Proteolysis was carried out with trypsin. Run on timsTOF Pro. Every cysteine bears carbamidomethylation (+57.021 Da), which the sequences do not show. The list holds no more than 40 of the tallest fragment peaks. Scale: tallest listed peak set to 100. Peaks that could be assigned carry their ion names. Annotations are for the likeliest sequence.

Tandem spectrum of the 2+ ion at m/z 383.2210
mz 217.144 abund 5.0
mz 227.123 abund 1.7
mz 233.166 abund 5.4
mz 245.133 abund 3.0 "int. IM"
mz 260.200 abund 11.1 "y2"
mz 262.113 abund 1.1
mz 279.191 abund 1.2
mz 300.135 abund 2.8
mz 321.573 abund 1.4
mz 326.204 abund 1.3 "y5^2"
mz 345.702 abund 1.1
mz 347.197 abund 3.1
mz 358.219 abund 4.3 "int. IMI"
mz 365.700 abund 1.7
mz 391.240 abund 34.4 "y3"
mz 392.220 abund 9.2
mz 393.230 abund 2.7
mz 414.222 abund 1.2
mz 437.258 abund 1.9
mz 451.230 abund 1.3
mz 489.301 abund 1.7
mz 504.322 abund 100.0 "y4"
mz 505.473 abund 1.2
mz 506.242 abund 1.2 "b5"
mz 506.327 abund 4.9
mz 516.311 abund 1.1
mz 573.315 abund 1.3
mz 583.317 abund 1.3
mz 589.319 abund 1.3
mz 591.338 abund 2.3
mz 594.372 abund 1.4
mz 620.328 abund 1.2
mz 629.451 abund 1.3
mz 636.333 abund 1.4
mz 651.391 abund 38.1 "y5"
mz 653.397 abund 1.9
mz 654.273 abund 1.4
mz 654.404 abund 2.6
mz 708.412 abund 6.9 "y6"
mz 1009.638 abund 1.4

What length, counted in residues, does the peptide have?
The peptide has 7 residues.

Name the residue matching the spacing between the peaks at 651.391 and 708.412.
Measured gap 57.021 versus residue mass 57.021: a match to glycine (G).

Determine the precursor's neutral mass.
Neutral mass: 764.427 Da; formula: (m/z − 1.00728) × 2.

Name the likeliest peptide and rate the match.
- GGFIMIK - 0.99

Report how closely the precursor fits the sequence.
Error in ppm: +2.6 (calculated m/z 383.2200).

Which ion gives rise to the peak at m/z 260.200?
The peak at m/z 260.200 comes from y2, that is, the last 2 residues (IK), charge 1+.

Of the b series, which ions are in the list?
b5.